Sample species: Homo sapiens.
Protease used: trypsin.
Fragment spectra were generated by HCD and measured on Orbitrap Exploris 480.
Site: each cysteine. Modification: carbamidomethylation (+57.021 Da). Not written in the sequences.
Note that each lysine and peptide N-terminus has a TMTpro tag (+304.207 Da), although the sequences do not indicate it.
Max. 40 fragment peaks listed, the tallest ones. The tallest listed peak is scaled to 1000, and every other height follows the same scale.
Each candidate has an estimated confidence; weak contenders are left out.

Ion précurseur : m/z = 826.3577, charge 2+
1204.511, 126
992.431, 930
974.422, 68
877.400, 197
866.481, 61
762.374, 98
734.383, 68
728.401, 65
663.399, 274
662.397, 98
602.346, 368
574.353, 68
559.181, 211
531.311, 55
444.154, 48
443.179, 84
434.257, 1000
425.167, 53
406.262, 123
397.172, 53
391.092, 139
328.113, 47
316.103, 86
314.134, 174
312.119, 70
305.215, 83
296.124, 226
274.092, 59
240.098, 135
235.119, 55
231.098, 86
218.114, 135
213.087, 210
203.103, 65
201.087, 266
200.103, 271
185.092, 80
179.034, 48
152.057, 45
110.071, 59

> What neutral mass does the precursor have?
Subtract 1.00728 from the m/z and multiply the result by 2: 1650.701 Da.

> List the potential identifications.
EPACDDPDTEQA (prob. 99%)

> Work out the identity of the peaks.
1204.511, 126 b8
992.431, 930 b6
974.422, 68 b6-H2O
877.400, 197 b5
866.481, 61 unknown
762.374, 98 b4
734.383, 68 a4
728.401, 65 unknown
663.399, 274 unknown
662.397, 98 unknown
602.346, 368 b3
574.353, 68 a3
559.181, 211 int(PACDD)
531.311, 55 b2
444.154, 48 int(PACD)
443.179, 84 int(PDTE)
434.257, 1000 b1
425.167, 53 unknown
406.262, 123 a1
397.172, 53 unknown
391.092, 139 int(CDD)
328.113, 47 int(DDP)
316.103, 86 unknown
314.134, 174 int(PDT)
312.119, 70 unknown
305.215, 83 intact tag
296.124, 226 int(PDT-H2O)
274.092, 59 unknown
240.098, 135 unknown
235.119, 55 unknown
231.098, 86 int(TE)
218.114, 135 y2
213.087, 210 int(DP)
203.103, 65 int(TE-CO)
201.087, 266 y2-NH3
200.103, 271 y2-H2O
185.092, 80 int(DP-CO)
179.034, 48 unknown
152.057, 45 unknown
110.071, 59 unknown

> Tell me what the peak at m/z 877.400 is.
The ion at m/z 877.400 is b5, corresponding to the first 5 residues (EPACD), charge 1+.